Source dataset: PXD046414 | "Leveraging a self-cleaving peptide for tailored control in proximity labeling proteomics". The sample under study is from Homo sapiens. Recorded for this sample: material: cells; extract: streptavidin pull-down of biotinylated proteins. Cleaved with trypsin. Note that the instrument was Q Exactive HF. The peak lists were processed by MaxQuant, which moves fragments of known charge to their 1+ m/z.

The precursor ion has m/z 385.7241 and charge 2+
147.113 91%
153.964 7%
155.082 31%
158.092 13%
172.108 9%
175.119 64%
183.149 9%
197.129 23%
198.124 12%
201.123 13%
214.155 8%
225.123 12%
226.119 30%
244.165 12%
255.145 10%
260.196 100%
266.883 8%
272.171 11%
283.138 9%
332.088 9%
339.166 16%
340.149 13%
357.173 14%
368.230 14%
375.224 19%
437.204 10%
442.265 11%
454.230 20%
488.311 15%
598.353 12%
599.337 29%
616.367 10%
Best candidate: GPQIDIK (prob. 0.99)
Formula: C34H59N9O11; Precursor mass error: +0.3 ppm; Intensity explained: 58%; Backbone bonds with an ion: 5 of 6; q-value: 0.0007; From protein: Protein AHNAK2 (AHNAK2, Q8IVF2); Order not shown by the fragments: G1-P2
Peaks accounted for: y1 = 147.113, b2 = 155.082, int PQ-CO = 198.124, int PQ = 226.119, a3 = 255.145, y2 = 260.196, b3 = 283.138, y3 = 375.224, int PQID = 454.230, y4 = 488.311, y5-H2O = 598.353, y5-NH3 = 599.337, y5 = 616.367